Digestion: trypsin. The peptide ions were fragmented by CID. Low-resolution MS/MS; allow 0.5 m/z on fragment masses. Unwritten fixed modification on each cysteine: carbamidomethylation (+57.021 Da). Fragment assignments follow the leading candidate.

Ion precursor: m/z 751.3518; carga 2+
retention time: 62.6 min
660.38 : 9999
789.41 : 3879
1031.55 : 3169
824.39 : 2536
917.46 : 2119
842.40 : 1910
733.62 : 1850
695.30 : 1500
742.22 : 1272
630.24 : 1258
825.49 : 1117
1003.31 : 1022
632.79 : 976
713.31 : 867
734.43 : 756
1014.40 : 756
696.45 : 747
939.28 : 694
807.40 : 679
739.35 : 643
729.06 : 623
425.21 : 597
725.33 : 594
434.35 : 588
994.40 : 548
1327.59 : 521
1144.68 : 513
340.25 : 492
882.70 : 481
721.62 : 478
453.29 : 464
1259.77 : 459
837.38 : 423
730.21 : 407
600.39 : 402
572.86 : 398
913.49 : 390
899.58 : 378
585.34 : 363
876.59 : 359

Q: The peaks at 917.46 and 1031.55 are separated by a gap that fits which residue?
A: The match is asparagine (N): gap 114.09, residue mass 114.04.

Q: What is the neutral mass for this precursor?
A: That works out to 1500.689 Da: (m/z − 1.00728) × 2.

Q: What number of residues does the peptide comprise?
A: The peptide is 12 residues long.

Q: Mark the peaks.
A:
* 434.35 = y3 +MQR
* 660.38 = y5 +PE
* 789.41 = y6 +E
* 917.46 = y7 +Q
* 1031.55 = y8 +N
* 1144.68 = y9 +L
* 572.86 = y9^2+
* 630.24 = y10^2+ +D
* 585.34 = b5
* 713.31 = b6 +Q
* 842.40 = b7 +E
* 1327.59 = b11
* 899.58 = y7-H2O
* 1014.40 = y8-NH3
* 340.25 = b3-H2O
* 453.29 = b4-H2O
* 695.30 = b6-H2O
* 824.39 = b7-H2O
* 742.22 = precursor-H2O^2+
* 825.49 = b7-H2O 13C

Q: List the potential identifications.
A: ELDLNQEPEMQR
Probability correct: 0.99

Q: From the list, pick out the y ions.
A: y3, y5, y6, y7, y8, y9 and y10.

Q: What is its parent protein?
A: Oligopeptide ABC transporter, permease protein (oppC, A0A0H3K733), residues 35 to 46.

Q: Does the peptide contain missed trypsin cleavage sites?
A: No, none.

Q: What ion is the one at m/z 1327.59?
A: It is b11 at m/z 1327.59: the first 11 residues (ELDLNQEPEMQ), charge 1+.